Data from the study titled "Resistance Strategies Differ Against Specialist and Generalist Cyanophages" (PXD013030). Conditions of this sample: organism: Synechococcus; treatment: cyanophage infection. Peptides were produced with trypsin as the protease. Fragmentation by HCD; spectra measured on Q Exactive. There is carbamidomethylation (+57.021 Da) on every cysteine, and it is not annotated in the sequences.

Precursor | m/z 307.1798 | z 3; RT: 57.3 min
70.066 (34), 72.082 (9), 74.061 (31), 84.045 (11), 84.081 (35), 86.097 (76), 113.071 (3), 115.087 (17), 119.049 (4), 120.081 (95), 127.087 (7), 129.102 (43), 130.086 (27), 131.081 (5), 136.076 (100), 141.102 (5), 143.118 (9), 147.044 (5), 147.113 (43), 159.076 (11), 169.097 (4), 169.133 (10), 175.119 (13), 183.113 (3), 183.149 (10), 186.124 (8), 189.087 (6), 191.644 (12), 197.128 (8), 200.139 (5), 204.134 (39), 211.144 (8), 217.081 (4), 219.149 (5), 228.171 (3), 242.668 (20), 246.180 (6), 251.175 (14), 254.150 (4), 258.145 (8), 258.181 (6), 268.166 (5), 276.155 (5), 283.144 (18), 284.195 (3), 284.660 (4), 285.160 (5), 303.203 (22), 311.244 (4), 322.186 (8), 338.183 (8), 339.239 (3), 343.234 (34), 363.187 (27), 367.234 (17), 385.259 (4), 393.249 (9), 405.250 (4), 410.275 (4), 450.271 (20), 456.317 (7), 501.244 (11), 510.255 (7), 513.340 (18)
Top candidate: AKPLFSEK (98%)
Modifications: none
Molecular formula: C43H70N10O12
Backbone bonds with an ion: 5 of 7
Observed mass: 918.518 Da
Peptide ends: one end was not made by the enzyme
Fragment ions: imm P 70.066, y1^2+ 74.061, imm E-18 84.045, imm K-17 84.081, imm L/I 86.097, imm F 120.081, y1-18 129.102, y1-17 130.086, y1 147.113, b2-17 183.113, b4-17^2+ 197.128, b2 200.139, y2-18 258.145, y2 276.155, internal KPL 339.239, y3 363.187, b4-17 393.249, b4 410.275, y4 510.255